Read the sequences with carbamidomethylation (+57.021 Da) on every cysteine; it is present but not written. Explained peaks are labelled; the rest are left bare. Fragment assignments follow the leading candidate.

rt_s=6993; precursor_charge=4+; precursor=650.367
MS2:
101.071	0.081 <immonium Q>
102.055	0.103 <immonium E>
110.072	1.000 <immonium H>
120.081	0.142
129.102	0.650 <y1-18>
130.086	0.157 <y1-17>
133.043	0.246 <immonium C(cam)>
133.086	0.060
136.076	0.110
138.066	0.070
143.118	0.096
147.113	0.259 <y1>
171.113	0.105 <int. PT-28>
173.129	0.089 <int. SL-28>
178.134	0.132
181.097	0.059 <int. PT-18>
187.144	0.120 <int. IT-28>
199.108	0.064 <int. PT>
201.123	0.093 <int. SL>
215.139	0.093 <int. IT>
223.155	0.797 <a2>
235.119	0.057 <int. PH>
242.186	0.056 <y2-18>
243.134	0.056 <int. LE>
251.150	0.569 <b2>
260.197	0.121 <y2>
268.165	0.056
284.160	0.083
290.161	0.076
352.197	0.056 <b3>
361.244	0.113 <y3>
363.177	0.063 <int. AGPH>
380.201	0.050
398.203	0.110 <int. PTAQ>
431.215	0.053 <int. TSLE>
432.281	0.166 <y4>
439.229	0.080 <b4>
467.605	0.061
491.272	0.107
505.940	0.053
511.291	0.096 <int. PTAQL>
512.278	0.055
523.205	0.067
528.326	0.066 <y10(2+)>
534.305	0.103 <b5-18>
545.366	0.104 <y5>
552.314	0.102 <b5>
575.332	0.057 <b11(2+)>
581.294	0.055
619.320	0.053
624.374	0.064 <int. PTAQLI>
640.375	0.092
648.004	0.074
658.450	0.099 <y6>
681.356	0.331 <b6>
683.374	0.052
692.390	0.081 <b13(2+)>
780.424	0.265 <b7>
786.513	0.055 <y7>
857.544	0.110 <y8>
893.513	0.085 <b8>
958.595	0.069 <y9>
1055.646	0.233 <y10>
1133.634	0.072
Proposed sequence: HITSLEVIKAGPHCPTAQLIATLK (very strong, 99%)
Modified residues: only the fixed ones; Chemical formula: C116H196N32O33S; Calculated monoisotopic mass: 2597.4363 Da

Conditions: organism=Homo sapiens. Sample conditions: material: peripheral blood mononuclear cells; treatment: untreated control; extract: cytoplasmic proteins; method: LC-MS/MS, Q Exactive. The peptides result from digestion with trypsin. Fragmentation mode: HCD.